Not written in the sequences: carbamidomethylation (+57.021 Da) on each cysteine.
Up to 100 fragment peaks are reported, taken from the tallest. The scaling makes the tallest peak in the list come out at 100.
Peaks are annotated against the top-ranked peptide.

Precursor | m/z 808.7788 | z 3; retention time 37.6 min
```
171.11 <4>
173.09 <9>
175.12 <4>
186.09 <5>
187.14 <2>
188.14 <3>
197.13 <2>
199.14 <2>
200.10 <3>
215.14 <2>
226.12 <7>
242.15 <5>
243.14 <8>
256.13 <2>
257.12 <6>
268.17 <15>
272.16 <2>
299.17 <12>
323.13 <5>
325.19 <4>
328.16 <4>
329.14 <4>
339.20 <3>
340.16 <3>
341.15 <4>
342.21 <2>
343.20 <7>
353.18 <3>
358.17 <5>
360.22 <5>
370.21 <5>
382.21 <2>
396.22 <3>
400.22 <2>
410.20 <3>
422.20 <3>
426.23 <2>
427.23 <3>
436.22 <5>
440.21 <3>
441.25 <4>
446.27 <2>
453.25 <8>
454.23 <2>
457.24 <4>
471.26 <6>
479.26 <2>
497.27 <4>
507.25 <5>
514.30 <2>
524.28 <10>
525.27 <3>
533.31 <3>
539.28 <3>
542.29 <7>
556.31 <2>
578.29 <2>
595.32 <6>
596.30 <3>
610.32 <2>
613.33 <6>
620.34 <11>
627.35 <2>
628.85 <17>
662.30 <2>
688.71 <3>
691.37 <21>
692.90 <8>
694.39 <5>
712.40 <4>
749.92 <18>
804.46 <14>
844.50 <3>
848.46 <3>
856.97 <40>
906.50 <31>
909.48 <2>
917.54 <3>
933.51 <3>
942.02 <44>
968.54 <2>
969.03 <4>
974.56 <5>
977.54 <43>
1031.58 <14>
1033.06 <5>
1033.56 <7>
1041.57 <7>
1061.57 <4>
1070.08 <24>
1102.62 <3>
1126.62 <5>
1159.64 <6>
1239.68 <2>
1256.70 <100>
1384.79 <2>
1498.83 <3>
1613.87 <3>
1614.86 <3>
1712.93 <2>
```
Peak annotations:
175.12 → y1
446.27 → y4
533.31 → y5
620.34 → y6
691.37 → y7
804.46 → y8
917.54 → y9
974.56 → y10
1031.58 → y11
1102.62 → y12
1159.64 → y13
1256.70 → y14
628.85 → y14++
1384.79 → y15
692.90 → y15++
1498.83 → y16
749.92 → y16++
1613.87 → y17
1712.93 → y18
856.97 → y18++
906.50 → y19++
942.02 → y20++
977.54 → y21++
1041.57 → y22++
1070.08 → y23++
1126.62 → y24++
173.09 → b2
343.20 → b4
471.26 → b5
542.29 → b6
613.33 → b7
712.40 → b8
848.46 → y18-NH3++
933.51 → y20-NH3++
968.54 → y21-H2O++
969.03 → y21-NH3++
1033.06 → y22-NH3++
1061.57 → y23-NH3++
268.17 → b3-H2O
325.19 → b4-H2O
453.25 → b5-H2O
454.23 → b5-NH3
524.28 → b6-H2O
595.32 → b7-H2O
596.30 → b7-NH3
694.39 → b8-H2O
514.30 → a6
171.11 → int(LG)
186.09 → int(GQ)
187.14 → int(TL-CO)
197.13 → int(TL-H2O)
199.14 → int(VV)
200.10 → int(QA)
215.14 → int(TL)
226.12 → int(PGA)
242.15 → int(AAV)
243.14 → int(NK)
257.12 → int(GQA)
272.16 → int(TLG)
299.17 → int(LGQ)
328.16 → int(GQAA)
329.14 → int(VDN)
340.16 → int(PGAGG)
358.17 → int(DNK)
370.21 → int(LGQA)
400.22 → int(TLGQ)
457.24 → int(VDNK)
1033.56 → y22-NH3++ isotope
1614.86 → y17 isotope
Proposed peptides:
#1 ATLGQAAVVDNKPGAGGLIASSTVAR (0.99)
Monoisotopic mass: 2423.3132 Da
Precursor mass error: +0.6 ppm
Share of listed intensity explained: 88%
Cleavages seen: 22 of 25
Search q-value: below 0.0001
Source protein: Probable extra-cytoplasmic solute receptor (H16_A3051, Q0K795)
Taxon: Cupriavidus necator
Stretches of unproven order: A1-T2, T23-A25

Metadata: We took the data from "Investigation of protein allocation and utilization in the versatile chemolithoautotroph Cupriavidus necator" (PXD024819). In terms of species, the sample is from Cupriavidus necator H16. Sample conditions: strain: H16 (DSM 428); genome: GCA_000009285.2; material: whole cells; setting: chemostat steady state; medium: minimal medium, ammonium limitation (fructose carbon source); dilution rate: 0.20 per hour. The proteins underwent trypsin digestion. The instrument in this experiment was Q Exactive HF; ions were fragmented by HCD.